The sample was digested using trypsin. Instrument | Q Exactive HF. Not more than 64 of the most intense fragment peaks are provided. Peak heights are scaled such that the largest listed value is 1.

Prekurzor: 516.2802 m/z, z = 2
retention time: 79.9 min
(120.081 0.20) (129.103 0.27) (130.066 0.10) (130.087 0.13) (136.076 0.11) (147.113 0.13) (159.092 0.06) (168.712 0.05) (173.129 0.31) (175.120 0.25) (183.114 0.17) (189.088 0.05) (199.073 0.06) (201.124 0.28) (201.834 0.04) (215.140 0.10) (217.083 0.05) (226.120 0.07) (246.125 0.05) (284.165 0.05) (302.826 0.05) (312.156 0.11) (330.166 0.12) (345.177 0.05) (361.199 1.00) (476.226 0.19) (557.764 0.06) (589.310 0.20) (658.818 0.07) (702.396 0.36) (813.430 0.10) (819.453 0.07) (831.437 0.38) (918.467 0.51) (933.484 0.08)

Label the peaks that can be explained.
175.120 → y1
361.199 → y2
476.226 → y3
589.310 → y4
702.396 → y5
831.437 → y6
918.467 → y7
201.124 → b2
330.166 → b3
813.430 → y6-H2O
183.114 → b2-H2O
312.156 → b3-H2O
173.129 → a2
189.088 → SE-CO internal
199.073 → SE-H2O internal
217.083 → SE internal
159.092 → imm W

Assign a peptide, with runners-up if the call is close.
LSELLDWR (confidence 99%)

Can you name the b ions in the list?
b2 and b3.

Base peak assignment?
m/z 361.199 is identified as y2, representing the last 2 residues (WR), charge 1+.